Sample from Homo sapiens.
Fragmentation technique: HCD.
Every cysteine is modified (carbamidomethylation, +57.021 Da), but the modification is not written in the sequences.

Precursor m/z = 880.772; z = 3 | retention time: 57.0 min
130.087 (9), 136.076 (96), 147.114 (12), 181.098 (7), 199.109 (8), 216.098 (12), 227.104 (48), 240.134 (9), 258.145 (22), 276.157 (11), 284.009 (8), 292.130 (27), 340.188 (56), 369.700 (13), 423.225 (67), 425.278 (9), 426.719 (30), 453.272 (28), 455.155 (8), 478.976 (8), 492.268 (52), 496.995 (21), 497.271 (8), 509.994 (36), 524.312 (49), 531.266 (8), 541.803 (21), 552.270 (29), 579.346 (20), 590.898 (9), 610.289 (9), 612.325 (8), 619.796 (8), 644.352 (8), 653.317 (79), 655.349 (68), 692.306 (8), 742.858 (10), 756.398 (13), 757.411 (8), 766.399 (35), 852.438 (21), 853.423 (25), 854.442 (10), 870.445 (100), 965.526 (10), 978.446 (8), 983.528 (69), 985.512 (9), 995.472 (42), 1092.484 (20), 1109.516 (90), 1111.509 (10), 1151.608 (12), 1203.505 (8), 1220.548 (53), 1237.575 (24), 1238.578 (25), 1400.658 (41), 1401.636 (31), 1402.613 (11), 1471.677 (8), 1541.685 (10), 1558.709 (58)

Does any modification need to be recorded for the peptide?
No, none to report.

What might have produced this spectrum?
  PEILAMTNLVSAYQNNDITEFEK (confidence 99%)

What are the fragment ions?
130.087 y1-NH3
136.076 immonium Y
147.114 y1
199.109 a2
216.098 TN internal
227.104 b2
258.145 y2-H2O
276.157 y2
292.130 YQ internal
340.188 b3
423.225 y3
425.278 a4
453.272 b4
524.312 b5
552.270 y4
610.289 y10-H2O 2+
653.317 y5
655.349 b6
692.306 y11-NH3 2+
756.398 b7
766.399 y6
852.438 b8-H2O
853.423 b8-NH3
870.445 b8
978.446 y8-NH3
983.528 b9
995.472 y8
1092.484 y9-NH3
1109.516 y9
1151.608 b11-H2O
1220.548 y10-NH3
1237.575 y10
1238.578 y10 isotope
1471.677 y12
1541.685 y13-NH3
1558.709 y13

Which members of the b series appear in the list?
b2, b3, b4, b5, b6, b7, b8 and b9.

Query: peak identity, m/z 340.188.
The peak at m/z 340.188 is the ion b3, which here means the first 3 residues (PEI), charge 1+.

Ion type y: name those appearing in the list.
y1, y2, y3, y4, y5, y6, y8, y9, y10, y12 and y13.

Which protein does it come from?
COP9 signalosome complex subunit 2 (COPS2, P61201), residues 306 to 328.